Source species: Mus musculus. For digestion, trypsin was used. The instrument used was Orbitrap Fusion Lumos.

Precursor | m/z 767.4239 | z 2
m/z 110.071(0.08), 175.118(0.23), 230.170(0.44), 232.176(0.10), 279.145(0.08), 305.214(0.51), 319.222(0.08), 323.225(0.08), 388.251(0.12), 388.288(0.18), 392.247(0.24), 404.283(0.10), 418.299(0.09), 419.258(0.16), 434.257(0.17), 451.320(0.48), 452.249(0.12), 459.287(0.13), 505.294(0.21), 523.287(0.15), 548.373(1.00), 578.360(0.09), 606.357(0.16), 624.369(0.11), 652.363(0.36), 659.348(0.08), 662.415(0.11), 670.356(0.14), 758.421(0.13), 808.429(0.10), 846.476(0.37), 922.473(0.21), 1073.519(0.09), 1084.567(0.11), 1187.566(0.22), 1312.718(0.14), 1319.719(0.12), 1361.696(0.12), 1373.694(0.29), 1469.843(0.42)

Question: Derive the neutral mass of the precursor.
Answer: 1532.833 Da [(m/z − 1.00728) × 2].

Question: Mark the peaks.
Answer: 451.320 (y1 +K(tmtpro)); 548.373 (y2 +P); 662.415 (y3 +N); 452.249 (b1 +(tmtpro)-M(ox)); 523.287 (b2 +A); 670.356 (b3 +F); 846.476 (y4-18); 459.287 (b2-64); 606.357 (b3-64); 808.429 (b4-64); 922.473 (b5-64); 758.421 (precursor-18^2); 305.214 (tag ion)

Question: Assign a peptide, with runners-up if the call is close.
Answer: (tmtpro)-M(ox)AFW(ox)NPK(tmtpro)
Conf.: 0.90

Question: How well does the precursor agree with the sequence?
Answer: Calc. m/z 767.4226, error +1.7 ppm.

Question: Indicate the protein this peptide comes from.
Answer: Glutathione S-transferase Mu 2 (Gstm2, P15626), residues 212 to 218 (shared; other genes: 1).

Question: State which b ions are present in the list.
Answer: b1, b2 and b3.

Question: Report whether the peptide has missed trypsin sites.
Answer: There are none.